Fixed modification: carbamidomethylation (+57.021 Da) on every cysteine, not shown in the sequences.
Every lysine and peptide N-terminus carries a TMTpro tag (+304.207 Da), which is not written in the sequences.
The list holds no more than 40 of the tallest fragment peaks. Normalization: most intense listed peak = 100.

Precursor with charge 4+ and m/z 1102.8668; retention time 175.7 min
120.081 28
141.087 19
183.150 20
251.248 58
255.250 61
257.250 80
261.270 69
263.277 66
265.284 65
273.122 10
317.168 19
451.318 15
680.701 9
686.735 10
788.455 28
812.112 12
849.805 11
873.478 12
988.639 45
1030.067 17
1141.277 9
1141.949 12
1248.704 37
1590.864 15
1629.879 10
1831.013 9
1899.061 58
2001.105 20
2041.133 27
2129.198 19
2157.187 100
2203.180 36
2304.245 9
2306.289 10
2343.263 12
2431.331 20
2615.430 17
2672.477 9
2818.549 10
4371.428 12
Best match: GENPNKPMNPLVTGVFGAIAGAASVFGNTPLDVIK 60%
Observed mass: 4407.438 Da
Explained peaks: {"imm. F": 120.081, "y1": 451.318, "y12-H2O²⁺": 788.455, "y6": 988.639, "b6": 1248.704, "b9": 1590.864, "b13": 2001.105, "b14-NH3": 2041.133, "a15": 2129.198, "b15": 2157.187, "b16": 2304.245, "b17-H2O": 2343.263, "y26": 2818.549}

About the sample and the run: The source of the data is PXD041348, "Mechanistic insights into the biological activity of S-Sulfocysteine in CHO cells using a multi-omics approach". Source species: Cricetulus griseus. Sample details: run type: fraction series; strain: CHO-K1 GS; material: cells; extract: tryptic peptides, high pH reversed-phase fraction; fraction: fraction 4. The proteins underwent trypsin digestion. The data come from timsTOF Pro.